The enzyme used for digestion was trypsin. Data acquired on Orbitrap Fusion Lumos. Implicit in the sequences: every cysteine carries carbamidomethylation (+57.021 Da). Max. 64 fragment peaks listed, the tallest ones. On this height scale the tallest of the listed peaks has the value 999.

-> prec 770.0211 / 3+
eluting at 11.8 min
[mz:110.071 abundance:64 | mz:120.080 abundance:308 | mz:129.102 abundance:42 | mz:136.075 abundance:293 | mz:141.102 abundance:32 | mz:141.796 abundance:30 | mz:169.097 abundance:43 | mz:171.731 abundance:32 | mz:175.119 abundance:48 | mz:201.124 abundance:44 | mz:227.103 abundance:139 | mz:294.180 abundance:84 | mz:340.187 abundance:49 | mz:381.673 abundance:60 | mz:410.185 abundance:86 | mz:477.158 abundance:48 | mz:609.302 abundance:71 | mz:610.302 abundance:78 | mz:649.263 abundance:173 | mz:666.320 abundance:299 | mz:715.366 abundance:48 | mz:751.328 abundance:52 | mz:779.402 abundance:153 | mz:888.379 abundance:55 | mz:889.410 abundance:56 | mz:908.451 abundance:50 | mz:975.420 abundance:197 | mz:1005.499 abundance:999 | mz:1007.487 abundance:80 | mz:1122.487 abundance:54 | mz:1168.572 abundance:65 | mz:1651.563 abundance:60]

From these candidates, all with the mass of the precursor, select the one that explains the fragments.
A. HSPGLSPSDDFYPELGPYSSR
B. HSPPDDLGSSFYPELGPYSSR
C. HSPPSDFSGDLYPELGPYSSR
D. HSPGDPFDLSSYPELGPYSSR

Option B, HSPPDDLGSSFYPELGPYSSR.

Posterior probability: 0.99
Annotation:
110.071 immonium H
120.080 immonium F
136.075 immonium Y
175.119 y1
227.103 internal PE
340.187 internal PEL
381.673 b7²⁺
410.185 b8²⁺
609.302 y5
649.263 b6
666.320 y6
779.402 y7
888.379 b9-H2O
908.451 y8
975.420 b10-H2O
1005.499 y9
1122.487 b11-H2O
1168.572 y10